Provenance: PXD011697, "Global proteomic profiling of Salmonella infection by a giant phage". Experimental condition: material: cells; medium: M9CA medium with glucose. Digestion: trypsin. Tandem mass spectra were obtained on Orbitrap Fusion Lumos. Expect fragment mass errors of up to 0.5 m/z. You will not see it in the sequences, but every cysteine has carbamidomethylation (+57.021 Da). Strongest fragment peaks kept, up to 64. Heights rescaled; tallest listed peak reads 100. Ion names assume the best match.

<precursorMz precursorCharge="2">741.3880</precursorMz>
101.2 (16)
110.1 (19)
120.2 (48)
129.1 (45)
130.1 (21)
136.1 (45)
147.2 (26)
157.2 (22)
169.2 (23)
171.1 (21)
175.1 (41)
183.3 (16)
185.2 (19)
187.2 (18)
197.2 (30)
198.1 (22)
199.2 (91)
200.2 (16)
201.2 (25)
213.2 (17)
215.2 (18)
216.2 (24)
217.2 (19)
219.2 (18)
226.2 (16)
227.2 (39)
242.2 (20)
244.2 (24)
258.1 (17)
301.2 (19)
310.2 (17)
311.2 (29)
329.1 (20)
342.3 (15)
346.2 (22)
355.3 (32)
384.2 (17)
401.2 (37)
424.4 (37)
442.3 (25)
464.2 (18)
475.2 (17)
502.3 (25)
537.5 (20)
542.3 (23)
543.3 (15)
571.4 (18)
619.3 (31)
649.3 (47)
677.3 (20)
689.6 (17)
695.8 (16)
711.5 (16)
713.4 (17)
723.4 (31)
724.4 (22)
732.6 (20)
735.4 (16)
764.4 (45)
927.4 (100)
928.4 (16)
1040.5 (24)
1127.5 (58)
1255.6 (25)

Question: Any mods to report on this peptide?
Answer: No, there is none to report.

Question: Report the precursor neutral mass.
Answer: (m/z − 1.00728) × 2 = 1480.761 Da.

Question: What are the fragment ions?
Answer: y1 +R = 175.1, y3 +PE = 401.2, y4 +T = 502.3, y5 +F = 649.3, y6 +D = 764.4, y7 +Y = 927.4, y7^2 = 464.2, y8 +I = 1040.5, y9 +S = 1127.5, y10 +Q = 1255.6, b2 +LI = 227.2, b3 +Q = 355.3, b4 +S = 442.3, y1-H2O = 157.2, y3-NH3 = 384.2, a2 = 199.2, p-H2O^2 = 732.6, immonium F = 120.2, immonium Y = 136.1, y7 M+1 = 928.4

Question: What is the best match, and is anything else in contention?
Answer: LIQSIYDFTPER (almost certain, 99%)

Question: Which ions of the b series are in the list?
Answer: b2, b3 and b4.

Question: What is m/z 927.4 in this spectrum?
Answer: The ion y7 accounts for m/z 927.4: the last 7 residues (YDFTPER), charge 1+.

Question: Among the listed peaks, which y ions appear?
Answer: y1, y3, y4, y5, y6, y7, y8, y9 and y10.

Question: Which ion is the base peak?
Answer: What appears at m/z 927.4 is y7, namely the last 7 residues (YDFTPER), charge 1+.